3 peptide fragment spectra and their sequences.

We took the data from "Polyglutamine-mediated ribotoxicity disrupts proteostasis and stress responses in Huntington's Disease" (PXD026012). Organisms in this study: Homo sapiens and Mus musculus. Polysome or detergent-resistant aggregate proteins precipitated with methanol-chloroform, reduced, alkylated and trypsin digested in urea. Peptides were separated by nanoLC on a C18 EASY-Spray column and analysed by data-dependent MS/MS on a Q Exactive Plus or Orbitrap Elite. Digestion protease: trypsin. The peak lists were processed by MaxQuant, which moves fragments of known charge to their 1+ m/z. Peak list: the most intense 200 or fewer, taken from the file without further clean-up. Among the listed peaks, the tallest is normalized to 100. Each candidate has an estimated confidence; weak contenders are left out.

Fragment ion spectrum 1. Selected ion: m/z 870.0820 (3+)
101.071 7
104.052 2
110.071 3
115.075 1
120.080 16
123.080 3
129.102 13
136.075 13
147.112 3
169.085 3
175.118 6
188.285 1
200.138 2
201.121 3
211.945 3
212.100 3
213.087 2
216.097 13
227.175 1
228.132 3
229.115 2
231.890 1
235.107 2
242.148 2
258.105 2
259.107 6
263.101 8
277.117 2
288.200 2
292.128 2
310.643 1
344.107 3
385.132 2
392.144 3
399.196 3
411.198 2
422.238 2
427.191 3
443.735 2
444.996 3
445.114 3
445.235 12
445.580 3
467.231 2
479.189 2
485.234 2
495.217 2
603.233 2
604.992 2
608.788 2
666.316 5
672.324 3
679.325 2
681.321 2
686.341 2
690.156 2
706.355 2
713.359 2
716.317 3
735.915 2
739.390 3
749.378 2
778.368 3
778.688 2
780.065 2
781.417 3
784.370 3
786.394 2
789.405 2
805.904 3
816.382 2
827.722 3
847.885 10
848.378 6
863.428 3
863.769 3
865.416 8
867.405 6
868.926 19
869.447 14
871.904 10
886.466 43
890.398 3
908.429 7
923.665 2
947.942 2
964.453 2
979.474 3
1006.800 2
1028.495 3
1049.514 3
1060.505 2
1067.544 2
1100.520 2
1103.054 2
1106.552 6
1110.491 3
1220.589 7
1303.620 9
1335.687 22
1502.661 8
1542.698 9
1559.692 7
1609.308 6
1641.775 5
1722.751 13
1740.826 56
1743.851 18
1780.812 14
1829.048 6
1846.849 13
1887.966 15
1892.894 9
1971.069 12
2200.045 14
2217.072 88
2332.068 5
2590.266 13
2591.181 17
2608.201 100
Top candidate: (+42.01)-SFDPNLLHNNGHNGYPNGTSAALR
Conf.: 90%
Mods: acetylation on the N-terminus; Formula: C112H166N36O37; Cleavages seen: 14 of 23; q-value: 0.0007; Order not fixed by the main ion series: S1-F2, H8-G11, N17-A22
Peak annotations: 110.071 -> imm(H), 120.080 -> imm(F), 136.075 -> imm(Y), 175.118 -> y1, 259.107 -> b2-H2O, 277.117 -> b2, 288.200 -> y2, 392.144 -> b3, 443.735 -> y9^2, 603.233 -> b5, 679.325 -> y13^2, 716.317 -> b6, 789.405 -> y8, 886.466 -> y9, 890.398 -> y17^2, 1049.514 -> y10, 1060.505 -> y20^2, 1100.520 -> y21-NH3^2, 1106.552 -> y11, 1220.589 -> y12, 1502.661 -> b13, 1559.692 -> b14, 1722.751 -> b15, 1892.894 -> y18, 2200.045 -> y21-NH3, 2217.072 -> y21, 2332.068 -> y22, 2608.201 -> parent

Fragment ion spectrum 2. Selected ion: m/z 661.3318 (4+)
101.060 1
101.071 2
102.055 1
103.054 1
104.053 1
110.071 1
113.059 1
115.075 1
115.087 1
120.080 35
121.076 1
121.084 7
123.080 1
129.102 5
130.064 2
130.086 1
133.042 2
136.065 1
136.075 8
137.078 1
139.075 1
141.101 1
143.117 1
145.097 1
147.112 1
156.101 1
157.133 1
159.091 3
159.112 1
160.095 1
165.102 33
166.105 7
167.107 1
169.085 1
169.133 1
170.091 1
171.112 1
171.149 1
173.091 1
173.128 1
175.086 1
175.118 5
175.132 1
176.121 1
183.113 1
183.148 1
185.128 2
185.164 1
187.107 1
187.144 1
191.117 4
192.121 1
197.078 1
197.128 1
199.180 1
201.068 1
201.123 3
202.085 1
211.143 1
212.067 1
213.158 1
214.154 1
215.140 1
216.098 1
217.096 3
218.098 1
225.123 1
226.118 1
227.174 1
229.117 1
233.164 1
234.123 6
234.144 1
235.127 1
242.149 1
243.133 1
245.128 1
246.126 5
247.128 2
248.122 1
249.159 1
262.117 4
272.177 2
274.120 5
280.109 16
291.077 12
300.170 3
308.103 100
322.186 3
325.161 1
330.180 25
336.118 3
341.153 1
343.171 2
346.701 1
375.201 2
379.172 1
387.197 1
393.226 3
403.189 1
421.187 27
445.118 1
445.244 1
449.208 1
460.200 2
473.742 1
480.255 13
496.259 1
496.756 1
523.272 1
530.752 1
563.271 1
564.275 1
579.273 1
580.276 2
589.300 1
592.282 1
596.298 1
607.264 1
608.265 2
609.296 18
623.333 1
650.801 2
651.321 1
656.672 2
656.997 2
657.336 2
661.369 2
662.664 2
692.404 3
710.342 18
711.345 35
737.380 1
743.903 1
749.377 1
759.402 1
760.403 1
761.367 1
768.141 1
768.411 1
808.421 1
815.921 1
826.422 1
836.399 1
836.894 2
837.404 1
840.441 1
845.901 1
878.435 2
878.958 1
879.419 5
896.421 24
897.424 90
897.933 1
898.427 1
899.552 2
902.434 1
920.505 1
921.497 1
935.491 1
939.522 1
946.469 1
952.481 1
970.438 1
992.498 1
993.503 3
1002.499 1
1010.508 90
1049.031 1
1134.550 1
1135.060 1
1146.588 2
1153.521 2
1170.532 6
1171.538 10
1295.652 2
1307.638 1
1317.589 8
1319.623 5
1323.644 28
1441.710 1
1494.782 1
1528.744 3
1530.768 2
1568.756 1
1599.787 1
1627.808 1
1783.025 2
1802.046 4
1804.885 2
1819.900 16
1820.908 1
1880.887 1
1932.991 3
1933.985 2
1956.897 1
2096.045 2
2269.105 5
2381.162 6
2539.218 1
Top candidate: NFIGDYIGM(+15.99)EERPELQQFVGKR
Conf.: 90%
Mods: oxidation on M9; Formula: C117H180N32O36S; Cleavages seen: 8 of 21; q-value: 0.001; Source protein: Unconventional myosin-Ie (Myo1e, E9Q634); Taxon: Mus musculus; Order not fixed by the main ion series: N1-F2, G4-D5, G8-M9, E11-K21
Peak annotations: 101.071 -> imm(Q), 102.055 -> imm(E), 104.053 -> imm(M), 120.080 -> imm(F), 121.084 -> imm(F)+i, 136.075 -> imm(Y), 137.078 -> imm(Y)+i, 175.118 -> y1, 176.121 -> y1+i, 234.123 -> a2, 235.127 -> a2+i, 262.117 -> b2, 375.201 -> b3, 743.903 -> y12^2, 808.421 -> y13^2, 1134.550 -> y19^2, 1135.060 -> y19^2+i, 1819.900 -> y15, 1820.908 -> y15+i, 1932.991 -> y16, 1933.985 -> y16+i, 2096.045 -> y17, 2381.162 -> y20

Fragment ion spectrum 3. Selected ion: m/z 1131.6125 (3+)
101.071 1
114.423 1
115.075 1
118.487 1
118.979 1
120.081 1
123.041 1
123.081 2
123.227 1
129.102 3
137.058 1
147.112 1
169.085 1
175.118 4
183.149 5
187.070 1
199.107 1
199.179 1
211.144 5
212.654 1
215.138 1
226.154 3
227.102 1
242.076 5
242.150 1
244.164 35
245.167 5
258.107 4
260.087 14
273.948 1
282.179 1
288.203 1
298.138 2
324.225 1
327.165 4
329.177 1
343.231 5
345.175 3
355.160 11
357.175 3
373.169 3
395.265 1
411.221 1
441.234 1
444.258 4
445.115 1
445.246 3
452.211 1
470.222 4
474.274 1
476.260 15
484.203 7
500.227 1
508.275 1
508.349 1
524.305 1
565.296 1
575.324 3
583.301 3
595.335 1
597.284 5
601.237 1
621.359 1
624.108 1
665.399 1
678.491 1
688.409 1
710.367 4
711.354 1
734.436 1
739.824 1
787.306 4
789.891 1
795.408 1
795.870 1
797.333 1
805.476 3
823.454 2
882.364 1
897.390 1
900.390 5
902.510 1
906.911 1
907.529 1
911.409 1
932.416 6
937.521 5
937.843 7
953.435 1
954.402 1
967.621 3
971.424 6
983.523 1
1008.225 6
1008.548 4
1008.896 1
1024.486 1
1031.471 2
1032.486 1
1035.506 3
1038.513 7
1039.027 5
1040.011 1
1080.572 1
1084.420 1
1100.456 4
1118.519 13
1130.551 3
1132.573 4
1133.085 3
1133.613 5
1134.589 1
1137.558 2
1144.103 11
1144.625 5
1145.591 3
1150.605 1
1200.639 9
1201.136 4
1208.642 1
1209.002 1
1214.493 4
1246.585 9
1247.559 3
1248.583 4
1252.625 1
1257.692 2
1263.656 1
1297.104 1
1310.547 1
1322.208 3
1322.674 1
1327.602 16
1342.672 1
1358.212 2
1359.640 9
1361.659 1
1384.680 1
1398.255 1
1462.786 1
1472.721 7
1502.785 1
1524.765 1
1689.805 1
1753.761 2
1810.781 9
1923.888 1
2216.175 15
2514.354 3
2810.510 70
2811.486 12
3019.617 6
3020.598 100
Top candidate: DGSIPLPAEILAGGC(+57.02)AGGSQVIFTNPLEIVKIR
Conf.: 90%
Mods: carbamidomethylation on C15; Formula: C151H250N40O46S; Cleavages seen: 12 of 32; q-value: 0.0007; Source protein: Electrogenic aspartate/glutamate antiporter SLC25A12, mitochondrial (Slc25a12, Q8BH59); Taxon: Mus musculus; Order not fixed by the main ion series: D1-S3, P7-I10, G13-G17, G18-I22, F23-N25, P26-K31
Peak annotations: 101.071 -> imm(Q), 120.081 -> imm(F), 175.118 -> y1, 242.076 -> b3-H2O, 242.150 -> int. LAG, 260.087 -> b3, 282.179 -> int. LPA, 288.203 -> y2, 298.138 -> int. PAE, 324.225 -> int. IPL, 345.175 -> a4, 355.160 -> b4-H2O, 373.169 -> b4, 411.221 -> int. LPAE, 452.211 -> b5-H2O, 470.222 -> b5, 508.275 -> int. PLPAE, 524.305 -> int. PAEIL, 565.296 -> b6-H2O, 583.301 -> b6, 621.359 -> int. PLPAEI, 665.399 -> y11^2, 907.529 -> y16^2, 967.621 -> y8, 1144.103 -> y22^2, 1200.639 -> y23^2, 1201.136 -> y23^2+i, 2216.175 -> y21, 2810.510 -> y27